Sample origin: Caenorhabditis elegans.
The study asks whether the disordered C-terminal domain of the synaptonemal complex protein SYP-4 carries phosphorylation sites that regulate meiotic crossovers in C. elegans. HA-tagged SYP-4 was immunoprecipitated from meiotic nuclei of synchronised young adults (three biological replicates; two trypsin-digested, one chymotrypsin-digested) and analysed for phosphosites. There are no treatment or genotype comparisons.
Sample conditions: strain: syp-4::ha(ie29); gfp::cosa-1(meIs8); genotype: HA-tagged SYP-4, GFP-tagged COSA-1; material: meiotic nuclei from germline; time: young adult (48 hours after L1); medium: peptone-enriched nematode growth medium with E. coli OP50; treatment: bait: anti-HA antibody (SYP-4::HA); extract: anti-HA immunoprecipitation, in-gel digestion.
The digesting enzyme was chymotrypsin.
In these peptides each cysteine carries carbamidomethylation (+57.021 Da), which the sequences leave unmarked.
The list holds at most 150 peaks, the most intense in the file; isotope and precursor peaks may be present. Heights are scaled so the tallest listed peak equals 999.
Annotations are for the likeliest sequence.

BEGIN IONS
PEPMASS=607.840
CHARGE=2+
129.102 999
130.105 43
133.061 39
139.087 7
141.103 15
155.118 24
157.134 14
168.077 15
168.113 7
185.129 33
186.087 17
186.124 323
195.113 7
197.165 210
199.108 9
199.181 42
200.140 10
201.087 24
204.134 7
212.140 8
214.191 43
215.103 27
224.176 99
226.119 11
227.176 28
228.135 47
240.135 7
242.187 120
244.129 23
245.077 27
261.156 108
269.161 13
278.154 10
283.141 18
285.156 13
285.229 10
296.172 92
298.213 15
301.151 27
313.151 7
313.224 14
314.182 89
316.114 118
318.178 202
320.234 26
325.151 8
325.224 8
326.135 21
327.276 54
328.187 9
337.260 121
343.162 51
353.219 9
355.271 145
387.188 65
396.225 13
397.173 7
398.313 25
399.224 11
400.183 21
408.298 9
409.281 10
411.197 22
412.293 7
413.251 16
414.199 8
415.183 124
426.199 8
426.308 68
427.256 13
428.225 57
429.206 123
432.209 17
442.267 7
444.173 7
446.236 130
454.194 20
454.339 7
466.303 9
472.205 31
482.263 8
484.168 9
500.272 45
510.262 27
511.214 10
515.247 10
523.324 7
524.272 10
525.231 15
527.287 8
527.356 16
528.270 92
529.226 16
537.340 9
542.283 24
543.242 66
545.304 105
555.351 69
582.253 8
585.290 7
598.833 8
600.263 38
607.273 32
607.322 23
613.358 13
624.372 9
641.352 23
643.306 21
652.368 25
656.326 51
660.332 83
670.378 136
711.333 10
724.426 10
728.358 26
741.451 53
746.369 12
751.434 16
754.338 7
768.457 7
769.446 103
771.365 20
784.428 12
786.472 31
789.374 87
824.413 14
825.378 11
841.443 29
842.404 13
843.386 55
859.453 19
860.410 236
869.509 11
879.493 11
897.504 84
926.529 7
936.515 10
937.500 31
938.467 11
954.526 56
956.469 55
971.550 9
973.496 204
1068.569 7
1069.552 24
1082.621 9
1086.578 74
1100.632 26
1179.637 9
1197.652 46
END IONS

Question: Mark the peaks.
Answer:
133.061: y1 +N
261.156: y2 +K
318.178: y3 +G
446.236: y4 +Q
545.304: y5 +V
660.332: y6 +D
789.374: y7 +E
860.410: y8 +A
973.496: y9 +I
1086.578: y10 +L
242.187: b2 +KL
355.271: b3 +I
426.308: b4 +A
555.351: b5 +E
670.378: b6 +D
769.446: b7 +V
897.504: b8 +Q
954.526: b9 +G
1082.621: b10 +K
244.129: y2-NH3
301.151: y3-NH3
428.225: y4-H2O
429.206: y4-NH3
643.306: y6-NH3
771.365: y7-H2O
842.404: y8-H2O
843.386: y8-NH3
956.469: y9-NH3
1068.569: y10-H2O
1069.552: y10-NH3
224.176: b2-H2O
337.260: b3-H2O
408.298: b4-H2O
409.281: b4-NH3
537.340: b5-H2O
652.368: b6-H2O
751.434: b7-H2O
879.493: b8-H2O
936.515: b9-H2O
937.500: b9-NH3
214.191: a2
327.276: a3
398.313: a4
527.356: a5
741.451: a7
869.509: a8
926.529: a9
598.833: precursor-H2O^2+
157.134: internal IA-CO
185.129: internal IA
186.087: internal QG
186.124: internal GK
199.181: internal LI-CO
200.140: internal VQ-CO
201.087: internal AE
215.103: internal DV
227.176: internal LI
228.135: internal VQ
245.077: internal ED
285.156: internal VQG
298.213: internal LIA
314.182: internal QGK
316.114: internal AED
343.162: internal DVQ
400.183: internal DVQG
413.251: internal VQGK
415.183: internal AEDV
427.256: internal LIAE
472.205: internal EDVQ

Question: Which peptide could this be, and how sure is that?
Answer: KLIAEDVQGKN (near certain, 99%)

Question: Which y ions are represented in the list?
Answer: y1, y2, y3, y4, y5, y6, y7, y8, y9 and y10.